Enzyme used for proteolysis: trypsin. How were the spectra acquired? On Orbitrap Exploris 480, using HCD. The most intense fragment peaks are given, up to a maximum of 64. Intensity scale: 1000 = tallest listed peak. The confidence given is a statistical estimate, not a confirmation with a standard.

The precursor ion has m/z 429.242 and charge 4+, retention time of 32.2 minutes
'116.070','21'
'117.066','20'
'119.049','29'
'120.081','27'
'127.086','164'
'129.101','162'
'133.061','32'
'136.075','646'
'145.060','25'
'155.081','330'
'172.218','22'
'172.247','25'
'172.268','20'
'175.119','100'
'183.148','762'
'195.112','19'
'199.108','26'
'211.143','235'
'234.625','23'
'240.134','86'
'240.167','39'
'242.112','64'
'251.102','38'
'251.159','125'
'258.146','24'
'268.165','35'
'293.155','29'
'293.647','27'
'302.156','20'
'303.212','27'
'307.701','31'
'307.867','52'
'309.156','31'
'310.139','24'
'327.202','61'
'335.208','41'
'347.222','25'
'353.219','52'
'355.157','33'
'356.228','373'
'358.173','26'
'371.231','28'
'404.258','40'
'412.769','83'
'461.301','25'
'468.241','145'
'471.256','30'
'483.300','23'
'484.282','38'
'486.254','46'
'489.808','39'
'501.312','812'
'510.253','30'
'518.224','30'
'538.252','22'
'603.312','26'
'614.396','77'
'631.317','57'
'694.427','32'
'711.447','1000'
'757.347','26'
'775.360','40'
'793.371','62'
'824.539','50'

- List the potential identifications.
  EKIDYSGPIPLPTKR
Probability: 0.99

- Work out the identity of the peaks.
  int(SG-CO) = 117.066, int(GP-CO) = 127.086, Imm-Y = 136.075, int(SG) = 145.060, int(GP) = 155.081, y1 = 175.119, int(PI-CO) = 183.148, int(PT) = 199.108, int(PI) = 211.143, b4-H2O^2 = 234.625, b2-H2O = 240.134, int(SGP) = 242.112, int(YS) = 251.102, y4^2 = 251.159, b2 = 258.146, int(GPI) = 268.165, y2 = 303.212, y5^2 = 307.701, y8^3 = 307.867, int(PTK) = 327.202, y6-H2O^2 = 347.222, b3-H2O = 353.219, y6^2 = 356.228, b3 = 371.231, y3 = 404.258, y7^2 = 412.769, y8^2 = 461.301, b4-H2O = 468.241, y4-H2O = 483.300, y4-NH3 = 484.282, b4 = 486.254, y9^2 = 489.808, y4 = 501.312, y5 = 614.396, y6-NH3 = 694.427, y6 = 711.447, b7-H2O = 775.360, b7 = 793.371, y7 = 824.539

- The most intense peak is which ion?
  m/z 711.447 is due to y6, that is, the last 6 residues (PLPTKR), charge 1+.

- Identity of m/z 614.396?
  The peak at m/z 614.396 is the ion y5, which here means the last 5 residues (LPTKR), charge 1+.

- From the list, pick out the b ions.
  b2, b3, b4 and b7.